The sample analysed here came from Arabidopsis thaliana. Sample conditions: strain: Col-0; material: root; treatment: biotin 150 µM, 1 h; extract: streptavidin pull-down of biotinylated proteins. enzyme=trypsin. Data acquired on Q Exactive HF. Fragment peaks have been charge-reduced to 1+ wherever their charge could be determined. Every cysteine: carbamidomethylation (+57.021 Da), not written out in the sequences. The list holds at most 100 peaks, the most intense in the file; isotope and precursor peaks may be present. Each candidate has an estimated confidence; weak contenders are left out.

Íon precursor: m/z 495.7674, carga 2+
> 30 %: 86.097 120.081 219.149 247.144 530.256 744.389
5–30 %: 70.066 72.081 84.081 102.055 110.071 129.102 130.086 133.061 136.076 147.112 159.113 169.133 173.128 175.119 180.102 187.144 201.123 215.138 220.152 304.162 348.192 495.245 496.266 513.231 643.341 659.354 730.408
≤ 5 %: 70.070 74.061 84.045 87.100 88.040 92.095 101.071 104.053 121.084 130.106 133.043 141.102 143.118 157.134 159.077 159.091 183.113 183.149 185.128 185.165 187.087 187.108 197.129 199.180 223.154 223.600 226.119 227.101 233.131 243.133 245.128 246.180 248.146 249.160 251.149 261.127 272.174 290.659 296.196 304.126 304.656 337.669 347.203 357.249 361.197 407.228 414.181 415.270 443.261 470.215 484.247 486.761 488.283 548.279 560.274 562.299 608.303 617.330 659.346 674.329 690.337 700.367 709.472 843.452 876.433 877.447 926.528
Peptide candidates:
1. FVTLPEER	99%
Matched intensity: 70%
Cleavages seen: 6 of 7
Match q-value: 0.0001
Ion assignments: [(219.149, "a2"), (744.389, "y6"), (530.256, "y4"), (120.081, "imm(F)"), (86.097, "imm(L/I)"), (247.144, "b2"), (72.081, "imm(V)"), (304.162, "y2"), (175.119, "y1"), (348.192, "b3"), (70.066, "imm(P)"), (643.341, "y5"), (187.144, "TL-CO internal"), (220.152, "a2 M+1"), (513.231, "y4-NH3"), (215.138, "TL internal"), (102.055, "imm(E)"), (201.123, "VT internal"), (173.128, "VT-CO internal"), (197.129, "TL-H2O internal"), (74.061, "imm(T)"), (486.761, "precursor-H2O^2"), (84.045, "imm(E-H2O)"), (121.084, "imm(F) M+1"), (843.452, "y7"), (87.100, "imm(L/I) M+1"), (443.261, "b4-H2O"), (248.146, "b2 M+1"), (183.113, "VT-H2O internal"), (227.101, "PE internal")]